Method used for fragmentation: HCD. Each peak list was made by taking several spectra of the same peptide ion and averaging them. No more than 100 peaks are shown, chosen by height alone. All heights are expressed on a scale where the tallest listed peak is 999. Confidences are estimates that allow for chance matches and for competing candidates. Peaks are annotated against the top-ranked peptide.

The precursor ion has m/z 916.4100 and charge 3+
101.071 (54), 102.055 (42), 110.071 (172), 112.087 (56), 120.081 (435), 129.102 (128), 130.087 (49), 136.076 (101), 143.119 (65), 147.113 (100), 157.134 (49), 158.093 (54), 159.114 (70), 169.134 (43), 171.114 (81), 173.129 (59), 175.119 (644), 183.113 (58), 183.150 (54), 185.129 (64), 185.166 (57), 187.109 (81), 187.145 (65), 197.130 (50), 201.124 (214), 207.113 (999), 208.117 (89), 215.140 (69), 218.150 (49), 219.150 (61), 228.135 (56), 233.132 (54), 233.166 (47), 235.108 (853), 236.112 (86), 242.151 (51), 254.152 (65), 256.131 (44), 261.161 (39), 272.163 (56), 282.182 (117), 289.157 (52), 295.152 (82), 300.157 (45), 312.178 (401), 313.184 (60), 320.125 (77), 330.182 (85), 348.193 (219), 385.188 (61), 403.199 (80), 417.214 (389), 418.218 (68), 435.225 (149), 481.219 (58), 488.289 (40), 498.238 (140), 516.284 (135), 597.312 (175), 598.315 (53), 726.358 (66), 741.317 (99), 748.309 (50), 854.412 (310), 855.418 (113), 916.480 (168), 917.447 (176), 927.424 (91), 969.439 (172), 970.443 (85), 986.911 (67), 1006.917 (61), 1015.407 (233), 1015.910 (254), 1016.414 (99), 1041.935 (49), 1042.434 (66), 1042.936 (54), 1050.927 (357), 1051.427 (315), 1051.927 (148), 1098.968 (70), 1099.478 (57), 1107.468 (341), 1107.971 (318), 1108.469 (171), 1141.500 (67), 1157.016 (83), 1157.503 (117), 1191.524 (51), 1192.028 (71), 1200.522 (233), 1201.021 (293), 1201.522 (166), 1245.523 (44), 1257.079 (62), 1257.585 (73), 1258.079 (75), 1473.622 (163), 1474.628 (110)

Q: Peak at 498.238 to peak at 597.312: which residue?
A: Gap 99.074: valine (V), residue mass 99.068.

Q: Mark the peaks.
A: y1 +R = 175.119 | y2 +H = 312.178 | y4 +GE = 498.238 | y5 +V = 597.312 | y6 +E = 726.358 | y7 +Q = 854.412 | y8 +D = 969.439 | y10 +GD = 1141.500 | y14 = 1473.622 | y20++ = 1015.407 | y21++ +A = 1050.927 | y22++ +I = 1107.468 | y23++ +V = 1157.016 | y24++ +S = 1200.522 | b2 +SF = 235.108 | b3 +I = 348.193 | b4 +S = 435.225 | y1-NH3 = 158.093 | y2-NH3 = 295.152 | y4-NH3 = 481.219 | y21-H2O++ = 1041.935 | y22-NH3++ = 1098.968 | y24-H2O++ = 1191.524 | b3-H2O = 330.182 | b4-H2O = 417.214 | b5-H2O = 516.284 | a2 = 207.113 | int IA-CO = 157.134 | int SV-CO = 159.114 | int IS-CO = 173.129 | int IS-H2O = 183.113 | int IA = 185.129 | int SV = 187.109 | int IS = 201.124 | int FI-CO = 233.166 | int IAG = 242.151 | int FI = 261.161 | imm. Q = 101.071 | imm. E = 102.055 | imm. H = 110.071 | imm. R-NH3 = 112.087 | imm. F = 120.081 | a2 M+1 = 208.117 | b2 M+1 = 236.112 | y2 M+1 = 313.184 | b4-H2O M+1 = 418.218 | y5 M+1 = 598.315 | y7 M+1 = 855.418 | y8 M+1 = 970.443 | y20++ M+1 = 1015.910 | y20++ M+2 = 1016.414 | y21-H2O++ M+1 = 1042.434 | y21-H2O++ M+2 = 1042.936 | y21++ M+1 = 1051.427 | y21++ M+2 = 1051.927 | y22-NH3++ M+1 = 1099.478 | y22++ M+1 = 1107.971 | y22++ M+2 = 1108.469 | y23++ M+1 = 1157.503 | y24-H2O++ M+1 = 1192.028 | y24++ M+1 = 1201.021 | y24++ M+2 = 1201.522 | y14 M+1 = 1474.628

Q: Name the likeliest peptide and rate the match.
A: SFISVIAGGFGTDGSSTGDDQEVGEHR + a sodium ion in place of a proton (+21.982 Da) (site open), high, 99%

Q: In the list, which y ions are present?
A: y1, y2, y4, y5, y6, y7, y8, y10, y14, y20, y21, y22, y23 and y24.